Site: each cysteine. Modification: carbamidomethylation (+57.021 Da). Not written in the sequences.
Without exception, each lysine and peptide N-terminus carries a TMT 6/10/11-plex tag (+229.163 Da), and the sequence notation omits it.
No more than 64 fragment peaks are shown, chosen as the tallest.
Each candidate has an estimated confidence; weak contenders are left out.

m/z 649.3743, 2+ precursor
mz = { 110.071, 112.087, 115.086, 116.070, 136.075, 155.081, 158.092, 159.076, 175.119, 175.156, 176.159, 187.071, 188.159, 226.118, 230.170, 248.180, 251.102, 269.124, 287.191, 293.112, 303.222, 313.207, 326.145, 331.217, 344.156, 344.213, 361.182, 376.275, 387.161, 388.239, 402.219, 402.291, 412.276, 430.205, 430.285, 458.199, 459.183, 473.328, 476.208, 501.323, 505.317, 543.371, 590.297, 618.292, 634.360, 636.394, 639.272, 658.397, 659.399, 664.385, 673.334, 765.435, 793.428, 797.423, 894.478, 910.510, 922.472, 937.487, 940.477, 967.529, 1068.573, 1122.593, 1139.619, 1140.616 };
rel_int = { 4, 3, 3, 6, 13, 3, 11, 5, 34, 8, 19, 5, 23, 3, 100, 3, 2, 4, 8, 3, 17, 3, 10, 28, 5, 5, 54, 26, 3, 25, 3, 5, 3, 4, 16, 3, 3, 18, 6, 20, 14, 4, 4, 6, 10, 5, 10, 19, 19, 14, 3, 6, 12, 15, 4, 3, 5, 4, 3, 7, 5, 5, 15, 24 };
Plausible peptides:
1) TGIYEEK (confidence 0.99)
Modifications: only the fixed ones | Theoretical neutral mass: 1296.7331 Da | Precursor mass error: +0.7 ppm | Share of listed intensity explained: 47% | From protein: Calnexin (CANX, P27824) | Residues: 211-217 | Taxon: Homo sapiens | Stretches of unproven order: none
Peak assignments:
y1+	376.275
y2+	505.317
y3+	634.360
y4+	797.423
y5+	910.510
y6+	967.529
b1+	331.217
b2+	388.239
b3+	501.323
b4+	664.385
b5+	793.428
b6+	922.472
a1+	303.222
a3+	473.328
a4+	636.394
a5+	765.435
a6+	894.478
imm(Y)	136.075
cleaved tag	230.170

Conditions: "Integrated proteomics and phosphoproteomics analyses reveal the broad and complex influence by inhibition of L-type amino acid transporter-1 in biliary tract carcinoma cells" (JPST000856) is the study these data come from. Sample from Homo sapiens. The sample: strain: KKU-213; material: biliary tract cancer cells; extract: whole proteome. Proteins were digested with trypsin. Acquisition was done on Q Exactive.